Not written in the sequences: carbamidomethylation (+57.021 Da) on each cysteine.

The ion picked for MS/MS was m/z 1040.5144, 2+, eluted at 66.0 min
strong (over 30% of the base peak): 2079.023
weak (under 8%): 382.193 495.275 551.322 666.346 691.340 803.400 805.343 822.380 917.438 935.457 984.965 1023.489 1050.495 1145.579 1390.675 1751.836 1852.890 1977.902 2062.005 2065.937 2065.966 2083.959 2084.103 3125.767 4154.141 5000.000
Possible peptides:
#1 INTTFNMIDLNHDGYIAK	0.60
#2 INTTFNMLDLNHDGYIAK	0.30
These differ only by I and L, which have the same mass.
Fragment assignments under the best match:
551.322,y5
666.346,y6
691.340,b6
803.400,y7
805.343,b7-NH3
822.380,b7
917.438,y8
935.457,b8
1050.495,b9
1145.579,y10
1751.836,y15
1852.890,y16

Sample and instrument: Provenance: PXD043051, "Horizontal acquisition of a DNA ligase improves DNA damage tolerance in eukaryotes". Sample source (organism): Adineta vaga. Conditions of this sample: material: whole animal soluble protein extract. The peptides come from proteins digested with trypsin. Instrument = timsTOF Pro.